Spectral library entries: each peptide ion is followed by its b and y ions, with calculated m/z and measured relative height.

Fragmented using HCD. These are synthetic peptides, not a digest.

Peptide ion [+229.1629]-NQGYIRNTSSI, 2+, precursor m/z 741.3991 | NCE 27
219.134|0.21 "y2"
306.166|0.08 "y3"
344.213|0.51 "b1"
472.272|0.38 "b2"
481.274|0.56 "b6^2"
529.293|0.18 "b3"
538.296|0.23 "b7^2"
588.820|0.36 "b8^2"
632.336|0.51 "b9^2"
675.852|1.00 "b10^2"
677.358|0.28 "y6"
692.357|0.38 "b4"
790.442|0.13 "y7"
805.441|0.44 "b5"
1010.527|0.31 "y9"
1138.585|0.26 "y10"

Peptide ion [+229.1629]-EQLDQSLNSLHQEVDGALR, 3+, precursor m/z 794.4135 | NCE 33
175.119|0.33 "y1"
359.213|0.15 "b1"
416.262|1.00 "y4"
487.271|0.17 "b2"
512.762|0.76 "y9^2"
531.289|0.15 "y5"
569.304|0.06 "y10^2"
600.355|0.20 "b3"
612.820|0.15 "y11^2"
630.357|0.28 "y6"
669.842|0.10 "y12^2"
715.382|0.58 "b4"
726.384|0.07 "y13^2"
747.891|0.22 "b11^2"
759.400|0.52 "y7"
769.900|0.06 "y14^2"
811.920|0.19 "b12^2"
843.441|0.25 "b5"
876.442|0.11 "b13^2"
887.458|0.76 "y8"
925.976|0.05 "b14^2"
930.473|0.32 "b6"
983.489|0.12 "b15^2"
1024.517|0.52 "y9"
1043.557|0.20 "b7"
1137.601|0.05 "y10"
1157.600|0.11 "b8"
1224.633|0.06 "y11"
1244.632|0.11 "b9"
1338.676|0.09 "y12"
1357.716|0.11 "b10"

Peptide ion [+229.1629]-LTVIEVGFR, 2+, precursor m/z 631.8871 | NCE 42
175.119|1.00 "y1"
322.187|0.08 "y2"
343.254|0.59 "b1"
379.209|0.11 "y3"
444.302|0.64 "b2"
478.277|0.85 "y4"
543.370|0.77 "b3"
607.320|0.18 "y5"
656.454|0.59 "b4"
720.404|0.16 "y6"
785.497|0.89 "b5"
819.472|0.23 "y7"
884.565|0.13 "b6"
920.520|0.65 "y8"
941.587|0.26 "b7"

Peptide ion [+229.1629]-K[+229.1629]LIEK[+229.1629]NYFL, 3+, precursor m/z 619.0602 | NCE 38
132.102|0.10 "y1"
279.170|0.31 "y2"
294.218|0.62 "b1^2"
350.760|1.00 "b2^2"
407.302|0.83 "b3^2"
471.823|0.55 "b4^2"
587.428|0.24 "b1"
650.452|0.19 "b5^2"
700.512|0.12 "b2"
707.473|0.45 "b6^2"
789.005|0.26 "b7^2"
862.539|0.05 "b8^2"
913.534|0.21 "y5"
942.639|0.10 "b4"
1042.577|0.29 "y6"
1155.661|0.12 "y7"
1268.745|0.14 "y8"

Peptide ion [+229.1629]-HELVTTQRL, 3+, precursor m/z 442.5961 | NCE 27
132.102|0.03 "y1"
184.118|0.02 "b1^2"
248.639|0.23 "b2^2"
259.158|0.03 "y4^2"
288.203|0.02 "y2"
305.182|0.57 "b3^2"
309.682|0.05 "y5^2"
354.716|0.15 "b4^2"
359.216|0.02 "y6^2"
367.229|0.18 "b1"
405.240|0.07 "b5^2"
416.262|0.13 "y3"
496.272|0.58 "b2"
517.309|0.32 "y4"
609.356|0.56 "b3"
618.357|1.00 "y5"
708.424|0.11 "b4"
717.425|0.31 "y6"
830.509|0.03 "y7"

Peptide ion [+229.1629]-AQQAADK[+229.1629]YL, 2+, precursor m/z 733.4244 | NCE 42
295.165|0.01 "y2"
301.207|1.00 "b1"
429.266|0.79 "b2"
557.324|0.66 "b3"
586.345|0.17 "b7^2"
628.362|0.47 "b4"
652.423|0.75 "y3"
667.877|0.06 "b8^2"
699.399|0.22 "b5"
767.450|0.17 "y4"
814.426|0.71 "b6"
838.487|0.18 "y5"
909.524|0.18 "y6"
1037.583|0.06 "y7"
1165.641|0.06 "y8"

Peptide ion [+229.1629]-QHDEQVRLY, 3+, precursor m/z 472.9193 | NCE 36
182.081|0.10 "y1"
226.137|0.04 "y3^2"
248.147|0.47 "b2^2"
295.165|0.05 "y2"
305.661|0.73 "b3^2"
358.229|1.00 "b1"
370.182|0.21 "b4^2"
434.212|0.19 "b5^2"
451.266|0.21 "y3"
461.735|0.02 "y7^2"
483.746|0.03 "b6^2"
495.288|0.28 "b2"
530.265|0.05 "y8^2"
550.335|0.35 "y4"
561.796|0.07 "b7^2"
610.315|0.21 "b3"
678.393|0.50 "y5"
739.357|0.11 "b4"
807.436|0.48 "y6"
867.416|0.03 "b5"
922.463|0.39 "y7"
966.484|0.02 "b6"
1059.522|0.04 "y8"

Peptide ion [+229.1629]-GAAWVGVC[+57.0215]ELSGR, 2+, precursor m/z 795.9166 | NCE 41
175.119|0.42 "y1"
232.140|0.12 "y2"
287.192|0.47 "b1"
319.172|0.16 "y3"
358.229|0.74 "b2"
429.266|1.00 "b3"
432.257|0.41 "y4"
561.299|0.11 "y5"
615.345|0.91 "b4"
714.414|0.39 "b5"
721.330|0.11 "y6"
771.435|0.79 "b6"
820.398|0.06 "y7"
870.503|0.22 "b7"
877.420|0.32 "y8"
976.488|0.20 "y9"
1030.534|0.07 "b8"
1159.577|0.08 "b9"
1162.567|0.12 "y10"
1233.604|0.10 "y11"
1304.642|0.05 "y12"

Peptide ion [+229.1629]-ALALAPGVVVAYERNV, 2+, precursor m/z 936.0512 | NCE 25
301.207|0.17 "b1"
388.230|0.11 "y3"
414.291|0.21 "b2"
485.328|0.35 "b3"
598.413|0.49 "b4"
669.450|1.00 "b5"
680.336|0.05 "y5"
751.373|0.06 "y6"
820.490|0.10 "b14^2"
850.442|0.03 "y7"
877.512|0.09 "b15^2"
922.592|0.06 "b8"
949.510|0.05 "y8"
1021.661|0.03 "b9"
1105.600|0.03 "y10"
1120.729|0.06 "b10"
1191.766|0.04 "b11"
1202.653|0.77 "y11"
1273.690|0.29 "y12"
1386.774|0.12 "y13"
1457.811|0.10 "y14"
1570.895|0.05 "y15"

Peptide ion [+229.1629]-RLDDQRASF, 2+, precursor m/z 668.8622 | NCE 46
166.086|0.29 "y1"
253.118|0.19 "y2"
365.208|0.59 "b4^2"
386.271|0.30 "b1"
499.355|0.16 "b2"
507.288|0.15 "b6^2"
608.315|1.00 "y5"
614.382|0.71 "b3"
723.342|0.16 "y6"
729.409|0.86 "b4"
857.468|0.28 "b5"

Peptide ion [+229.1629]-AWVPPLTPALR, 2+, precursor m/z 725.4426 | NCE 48
175.119|0.26 "y1"
288.203|0.03 "y2"
301.207|1.00 "b1"
359.240|0.01 "y3"
456.293|0.12 "y4"
487.287|0.44 "b2"
557.341|0.03 "y5"
586.355|0.22 "b3"
670.425|0.01 "y6"
767.477|0.04 "y7"
864.530|0.11 "y8"
963.599|0.01 "y9"

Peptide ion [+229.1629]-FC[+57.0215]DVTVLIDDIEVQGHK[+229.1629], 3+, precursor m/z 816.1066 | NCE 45
257.171|0.11 "y2^2"
285.682|0.05 "y3^2"
376.276|0.70 "y1"
377.239|0.13 "b1"
513.335|0.24 "y2"
537.269|0.12 "b2"
570.356|0.35 "y3"
652.296|1.00 "b3"
698.415|0.12 "y4"
751.365|0.41 "b4"
797.483|0.08 "y5"
852.412|0.78 "b5"
926.526|0.06 "y6"
951.481|0.52 "b6"
1064.565|0.26 "b7"
1177.649|0.03 "b8"
1407.703|0.07 "b10"

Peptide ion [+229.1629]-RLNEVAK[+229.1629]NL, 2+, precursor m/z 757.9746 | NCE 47
246.145|0.04 "y2"
371.724|0.10 "b4^2"
386.271|1.00 "b1"
387.258|0.08 "y5^2"
456.777|0.04 "b6^2"
499.355|0.27 "b2"
603.403|0.29 "y3"
613.398|0.29 "b3"
635.406|0.15 "b7^2"
674.440|0.35 "y4"
692.427|0.06 "b8^2"
742.441|0.69 "b4"
773.508|0.12 "y5"
841.509|0.17 "b5"
912.546|0.38 "b6"
1016.594|0.10 "y7"
1129.678|0.15 "y8"

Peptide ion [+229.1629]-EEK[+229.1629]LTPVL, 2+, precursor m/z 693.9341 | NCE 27
231.170|0.02 "y2"
328.223|0.28 "y3"
359.213|0.05 "b1"
429.271|0.04 "y4"
479.802|0.12 "b4^2"
488.255|0.05 "b2"
530.326|1.00 "b5^2"
578.853|0.04 "b6^2"
628.387|0.89 "b7^2"
845.513|0.01 "b3"
899.613|0.02 "y6"
958.597|0.03 "b4"
1028.655|0.02 "y7"
1059.645|0.14 "b5"